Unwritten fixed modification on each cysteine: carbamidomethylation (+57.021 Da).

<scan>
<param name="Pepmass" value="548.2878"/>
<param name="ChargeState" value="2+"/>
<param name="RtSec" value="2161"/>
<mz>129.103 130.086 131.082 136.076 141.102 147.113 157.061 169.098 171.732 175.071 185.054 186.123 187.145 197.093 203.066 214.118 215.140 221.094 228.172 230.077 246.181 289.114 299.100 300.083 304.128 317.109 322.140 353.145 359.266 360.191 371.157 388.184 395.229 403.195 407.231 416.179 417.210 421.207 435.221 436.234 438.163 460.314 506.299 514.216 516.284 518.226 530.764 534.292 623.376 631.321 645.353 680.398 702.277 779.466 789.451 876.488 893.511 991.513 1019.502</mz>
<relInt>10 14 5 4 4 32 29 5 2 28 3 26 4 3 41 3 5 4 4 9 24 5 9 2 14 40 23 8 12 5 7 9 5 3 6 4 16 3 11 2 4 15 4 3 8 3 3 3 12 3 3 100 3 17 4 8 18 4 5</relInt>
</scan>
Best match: SDNVKLYEK
P(correct): 0.98
PTMs: none; Chemical formula: C48H78N12O17; Mass error: +0.2 ppm; Explained intensity: 60%; Neutral mass: 1094.561 Da; Stretches of unproven order: S1-D2, K5-E8
Peak annotations:
- y1, 147.11
- y5, 680.40
- y6, 779.47
- y7, 893.51
- b2, 203.07
- b3, 317.11
- b4, 416.18
- y1-H2O, 129.10
- y1-NH3, 130.09
- y3-H2O, 421.21
- y4-H2O, 534.29
- y7-NH3, 876.49
- y8-NH3, 991.51
- b2-H2O, 185.05
- b3-H2O, 299.10
- b3-NH3, 300.08
- a2, 175.07
- a3, 289.11
- a4, 388.18
- internal-NV-CO, 186.12
- internal-NV, 214.12
- internal-VK, 228.17
- internal-DN, 230.08
- Imm-Y, 136.08

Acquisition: Protein cleavage by trypsin. Note that the instrument was Q Exactive HF.